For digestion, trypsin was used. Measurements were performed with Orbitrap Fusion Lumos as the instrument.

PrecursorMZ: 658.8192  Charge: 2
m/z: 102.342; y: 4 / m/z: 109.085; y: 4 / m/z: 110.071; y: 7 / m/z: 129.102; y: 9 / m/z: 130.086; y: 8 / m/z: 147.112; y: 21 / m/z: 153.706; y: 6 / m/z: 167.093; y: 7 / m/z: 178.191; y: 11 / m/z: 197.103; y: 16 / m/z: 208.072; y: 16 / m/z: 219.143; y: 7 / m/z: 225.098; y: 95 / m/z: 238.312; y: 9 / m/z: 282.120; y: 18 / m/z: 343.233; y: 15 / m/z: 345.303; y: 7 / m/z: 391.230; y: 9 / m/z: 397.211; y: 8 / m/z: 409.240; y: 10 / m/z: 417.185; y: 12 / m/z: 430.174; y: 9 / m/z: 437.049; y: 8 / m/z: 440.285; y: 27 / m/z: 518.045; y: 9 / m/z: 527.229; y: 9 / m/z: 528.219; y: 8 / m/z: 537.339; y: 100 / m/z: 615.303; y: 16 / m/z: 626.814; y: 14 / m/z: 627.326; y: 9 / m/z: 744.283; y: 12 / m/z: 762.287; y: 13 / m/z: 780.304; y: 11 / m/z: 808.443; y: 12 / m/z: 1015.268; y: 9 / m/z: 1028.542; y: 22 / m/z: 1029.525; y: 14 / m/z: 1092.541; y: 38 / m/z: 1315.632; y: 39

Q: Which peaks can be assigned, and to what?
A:
147.11  y_1 +K
343.23  y_3 +PV
440.29  y_4 +P
537.34  y_5 +P
1092.54  y_10
615.30  y_11++ +H
225.10  b_2 +SH
282.12  b_3 +G
780.30  b_7
129.10  y_1-H2O
130.09  y_1-NH3
1028.54  y_10-CH4SO
528.22  b_5-CH4SO
762.29  b_7-H2O
430.17  b_8-H2O++
527.23  b_10-H2O++
197.10  a_2
110.07  imm H

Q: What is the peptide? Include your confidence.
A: SHGYM[Oxidation]STPPPVK
Confidence: very strong

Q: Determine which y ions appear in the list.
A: y1, y3, y4, y5, y10 and y11.

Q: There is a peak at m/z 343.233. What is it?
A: m/z 343.233 is assigned as y_3, that is, the last 3 residues (PVK), charge 1+.

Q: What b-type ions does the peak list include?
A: b2, b3 and b7.

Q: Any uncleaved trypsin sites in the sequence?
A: It has none.